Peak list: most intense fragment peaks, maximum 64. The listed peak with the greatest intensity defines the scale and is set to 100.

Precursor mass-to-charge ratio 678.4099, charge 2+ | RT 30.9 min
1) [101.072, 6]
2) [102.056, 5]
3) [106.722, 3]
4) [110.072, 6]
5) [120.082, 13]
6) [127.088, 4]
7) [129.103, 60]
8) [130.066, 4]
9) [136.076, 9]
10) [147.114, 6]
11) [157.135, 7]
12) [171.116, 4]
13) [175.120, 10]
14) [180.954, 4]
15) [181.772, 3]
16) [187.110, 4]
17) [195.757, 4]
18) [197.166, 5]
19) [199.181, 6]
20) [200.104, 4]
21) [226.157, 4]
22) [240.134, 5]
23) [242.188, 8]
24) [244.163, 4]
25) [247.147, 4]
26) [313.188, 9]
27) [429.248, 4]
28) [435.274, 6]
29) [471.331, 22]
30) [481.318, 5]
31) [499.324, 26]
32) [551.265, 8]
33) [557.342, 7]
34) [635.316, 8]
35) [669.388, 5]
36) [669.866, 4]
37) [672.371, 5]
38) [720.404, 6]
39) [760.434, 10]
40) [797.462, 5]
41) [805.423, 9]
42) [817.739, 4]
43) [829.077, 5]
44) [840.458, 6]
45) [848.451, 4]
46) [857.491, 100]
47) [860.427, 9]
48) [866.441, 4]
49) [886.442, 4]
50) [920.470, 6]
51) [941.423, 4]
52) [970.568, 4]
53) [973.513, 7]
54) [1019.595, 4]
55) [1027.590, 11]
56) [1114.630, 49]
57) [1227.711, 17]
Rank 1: KLSGLPPEVFLR, probability 99%
Formula: C64H106N16O16 | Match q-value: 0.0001 | Residues the ladder does not order: P7-V9, F10-L11
Annotation:
ion	m/z
Imm-E	102.056
Imm-F	120.082
y1	175.120
b2	242.188
VF internal	247.147
y7++	429.248
y3	435.274
a5	471.331
b5-H2O	481.318
b5	499.324
y6	760.434
y7-NH3	840.458
y7	857.491
y8	970.568
y9	1027.590
y10	1114.630
y11	1227.711

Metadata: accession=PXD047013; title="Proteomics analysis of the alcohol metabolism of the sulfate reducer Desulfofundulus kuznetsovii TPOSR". Sampled organism(s): Desulfofundulus sp. TPOSR. Recorded for this sample: strain: TPOSR (DSM 110707); genome: GCF_011393055.1; material: cells; treatment: lactate (20 mM) as electron donor; time: mid-exponential phase. Digestion: trypsin. Fragmentation was carried out by HCD, with Orbitrap Exploris 480 as the instrument.